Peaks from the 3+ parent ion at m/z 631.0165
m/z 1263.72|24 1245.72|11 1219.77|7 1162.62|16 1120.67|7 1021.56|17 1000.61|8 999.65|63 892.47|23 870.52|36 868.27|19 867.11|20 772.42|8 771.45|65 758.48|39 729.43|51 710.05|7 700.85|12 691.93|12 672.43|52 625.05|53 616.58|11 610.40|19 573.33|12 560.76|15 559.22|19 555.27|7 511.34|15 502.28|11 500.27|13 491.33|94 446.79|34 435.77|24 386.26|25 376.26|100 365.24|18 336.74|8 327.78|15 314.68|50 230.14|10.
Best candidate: (+229.16)-NQTVVVEYTHDK(+229.16) (99%)
Molecular formula: C78[13C]8H137N19[15N]2O26
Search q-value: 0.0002
Protein's organism: Homo sapiens
Observed mass: 1890.028 Da
Matched peaks: 376.26: y1, 491.33: y2, 771.45: b5, 999.65: b7, 625.05: precursor-H2O(3+), 672.43: b4, 729.43: y4, 314.68: y3(2+), 758.48: b11(2+), 870.52: b6, 446.79: y5(2+), 386.26: b5(2+), 1263.72: b9, 435.77: b6(2+), 892.47: y5, 610.40: y8(2+) or y3-H2O, 365.24: y4(2+), 1021.56: y6, 1162.62: b8, 511.34: y6(2+), 560.76: y7(2+), 500.27: b7(2+), 573.33: b3, 691.93: b10-H2O(2+), 700.85: b10(2+), 502.28: y6-H2O(2+), 1245.72: b9-H2O, 772.42: b5+i, 336.74: b4(2+), 1000.61: b7+i, 555.27: b3-H2O, 1120.67: y7, 1219.77: y8

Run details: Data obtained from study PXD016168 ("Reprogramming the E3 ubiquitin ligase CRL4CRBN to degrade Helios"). The biological source of the sample is Homo sapiens. Recorded for this sample: run type: fraction series; strain: Jurkat; material: cells; health: T-cell acute lymphoblastic leukemia cell line; time: 4 hours; tmt channels: vehicle (DMSO) x3, ALV1 1 µM, ALV2 1 µM; fraction: 9. Peptides were produced with trypsin as the protease. Instrument = Orbitrap Fusion Lumos; fragmentation = CID. Fragment m/z values are accurate only to about 0.5.